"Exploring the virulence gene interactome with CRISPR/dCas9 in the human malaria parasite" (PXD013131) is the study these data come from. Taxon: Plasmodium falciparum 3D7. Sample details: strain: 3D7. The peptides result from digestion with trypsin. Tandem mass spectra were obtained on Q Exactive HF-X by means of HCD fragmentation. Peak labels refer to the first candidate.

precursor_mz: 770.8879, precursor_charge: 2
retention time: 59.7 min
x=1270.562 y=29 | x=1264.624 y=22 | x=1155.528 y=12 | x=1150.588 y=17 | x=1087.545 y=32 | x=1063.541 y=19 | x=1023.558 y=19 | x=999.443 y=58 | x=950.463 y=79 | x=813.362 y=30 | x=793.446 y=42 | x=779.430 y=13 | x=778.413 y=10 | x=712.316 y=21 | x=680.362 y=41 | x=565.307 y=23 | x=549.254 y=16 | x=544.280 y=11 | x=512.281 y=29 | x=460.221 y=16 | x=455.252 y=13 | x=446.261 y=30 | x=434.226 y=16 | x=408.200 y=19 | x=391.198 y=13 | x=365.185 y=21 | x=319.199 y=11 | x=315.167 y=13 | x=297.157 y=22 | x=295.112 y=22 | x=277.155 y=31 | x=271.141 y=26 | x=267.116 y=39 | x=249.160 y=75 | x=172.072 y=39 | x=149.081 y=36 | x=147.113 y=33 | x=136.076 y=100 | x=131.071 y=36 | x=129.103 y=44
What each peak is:
147.11: y1
365.19: y3
565.31: y5
778.41: y7
950.46: y9
1063.54: y10
1150.59: y11
1264.62: y12
277.16: b2
391.20: b3
129.10: y1-H2O
460.22: b4-H2O
249.16: a2
297.16: int(LNS-H2O)
315.17: int(LNS)
136.08: imm Y
Proposed sequence: YLNSIGDNVSISMK, 0.99
Formula: C66H109N17O23S; Bonds covered: 8 of 13; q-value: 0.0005; Source protein: Proliferating cell nuclear antigen 2 (PCNA2, Q7KQJ9); Location: 155-168; Neutral mass: 1539.761 Da; Order not fixed by the main ion series: Y1-L2, G6-D7, N8-V9, S10-I11, S12-M13